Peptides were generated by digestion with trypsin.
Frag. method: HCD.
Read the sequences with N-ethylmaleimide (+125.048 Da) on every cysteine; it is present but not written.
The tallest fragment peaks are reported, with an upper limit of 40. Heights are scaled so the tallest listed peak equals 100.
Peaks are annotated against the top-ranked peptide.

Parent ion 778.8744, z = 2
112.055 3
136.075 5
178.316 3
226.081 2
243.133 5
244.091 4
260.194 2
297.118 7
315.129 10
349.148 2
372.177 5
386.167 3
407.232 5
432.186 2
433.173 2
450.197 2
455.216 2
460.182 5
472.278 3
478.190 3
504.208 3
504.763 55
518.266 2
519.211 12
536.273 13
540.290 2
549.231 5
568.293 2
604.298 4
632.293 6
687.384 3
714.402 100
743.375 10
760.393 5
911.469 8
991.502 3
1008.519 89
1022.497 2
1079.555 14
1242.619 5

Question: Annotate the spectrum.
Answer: 518.266 y4 | 743.375 y6 | 911.469 y8 | 1008.519 y9 | 504.763 y9^2 | 1079.555 y10 | 1242.619 y11 | 244.091 b2 | 315.129 b3 | 478.190 b4 | 549.231 b5 | 991.502 y9-NH3 | 226.081 b2-H2O | 297.118 b3-H2O | 460.182 b4-H2O | 450.197 a4 | 349.148 internal NAY | 136.075 imm. Y

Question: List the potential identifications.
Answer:
1. ENAYAPPAPQQSQR	99%

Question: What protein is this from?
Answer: Protein transport protein sec16 (FGENESH: predicted gene_6.397, A0A0K3CCZ0, Rhodotorula toruloides), residues 1238 to 1251 (not unique: other genes encoding it, 1).

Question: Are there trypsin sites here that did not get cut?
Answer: No.

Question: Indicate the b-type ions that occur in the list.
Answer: b2, b3, b4 and b5.